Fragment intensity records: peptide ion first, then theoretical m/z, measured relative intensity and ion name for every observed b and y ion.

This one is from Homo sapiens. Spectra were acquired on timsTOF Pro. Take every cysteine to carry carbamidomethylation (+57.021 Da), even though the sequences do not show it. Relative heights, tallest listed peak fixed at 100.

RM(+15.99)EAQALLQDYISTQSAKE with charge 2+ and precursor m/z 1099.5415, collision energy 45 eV
[
276.155: 69 = y2
433.186: 100 = b3
434.225: 34 = y4
663.331: 54 = y6
750.363: 99 = y7
816.403: 60 = b7
929.487: 54 = b8
1026.510: 69 = y9
1141.537: 31 = y10
1172.573: 12 = b10
]

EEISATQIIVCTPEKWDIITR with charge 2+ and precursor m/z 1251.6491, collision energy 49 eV
[
259.092: 39 = b2
372.177: 48 = b3
502.335: 41 = y4
617.362: 12 = y5
631.293: 51 = b6
759.352: 42 = b7
803.441: 54 = y6
872.436: 25 = b8
931.536: 28 = y7
985.520: 64 = b9
1157.631: 20 = y9
1244.619: 56 = b11
1345.667: 100 = b12
1418.710: 10 = y11
1630.862: 33 = y13
]

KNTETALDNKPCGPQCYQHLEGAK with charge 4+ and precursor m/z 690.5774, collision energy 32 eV
[
243.145: 49 = b2
275.171: 58 = y3
327.682: 100 = y6++
379.706: 49 = b7++
391.711: 56 = y7++
404.214: 42 = y4
437.219: 18 = b8++
473.235: 54 = b4
473.243: 27 = y8++
517.298: 34 = y5
553.258: 63 = y9++
558.288: 42 = b10++
574.283: 16 = b5
606.815: 37 = b11++
645.320: 16 = b6
654.357: 84 = y6
665.814: 34 = y11++
686.830: 52 = b12++
694.325: 42 = y12++
715.341: 39 = b13++
758.404: 57 = b7
774.340: 34 = y13++
782.416: 17 = y7
822.867: 66 = y14++
827.896: 65 = b15++
873.431: 35 = b8
886.914: 16 = y15++
907.912: 29 = b16++
943.935: 52 = y16++
945.479: 20 = y8
987.474: 37 = b9
1001.449: 40 = y17++
1053.473: 16 = b18++
1057.991: 47 = y18++
1093.510: 14 = y19++
1105.510: 28 = y9
1115.569: 27 = b10
1144.033: 39 = y20++
1208.555: 31 = y21++
1387.642: 12 = y12
1547.673: 16 = y13
]

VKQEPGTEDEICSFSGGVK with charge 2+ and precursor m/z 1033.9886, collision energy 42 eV
[
228.171: 100 = b2
356.229: 38 = b3
594.325: 53 = y6
639.346: 95 = b6
740.394: 69 = b7
841.387: 69 = y8
1083.514: 17 = y10
]

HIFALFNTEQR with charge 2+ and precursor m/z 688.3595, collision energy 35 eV
[
251.150: 100 = b2
303.178: 51 = y2
398.219: 34 = b3
432.220: 26 = y3
469.256: 56 = b4
533.268: 25 = y4
582.340: 55 = b5
647.311: 40 = y5
729.408: 41 = b6
794.379: 45 = y6
843.451: 29 = b7
907.463: 33 = y7
978.500: 37 = y8
1073.542: 22 = b9
1125.569: 82 = y9
1238.653: 17 = y10
]

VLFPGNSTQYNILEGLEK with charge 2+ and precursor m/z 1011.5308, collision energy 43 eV
[
213.160: 66 = b2
276.155: 27 = y2
360.228: 37 = b3
389.239: 73 = y3
446.261: 81 = y4
457.281: 13 = b4
514.302: 17 = b5
575.304: 56 = y5
628.345: 12 = b6
688.388: 100 = y6
715.377: 36 = b7
801.472: 48 = y7
816.425: 27 = b8
915.515: 26 = y8
944.484: 17 = b9
1078.578: 18 = y9
1107.547: 19 = b10
1206.636: 11 = y10
1221.590: 15 = b11
1307.684: 15 = y11
1334.674: 9 = b12
1394.716: 21 = y12
1447.758: 22 = b13
1508.759: 25 = y13
1565.781: 13 = y14
1576.801: 19 = b14
1633.822: 5 = b15
1662.833: 15 = y15
]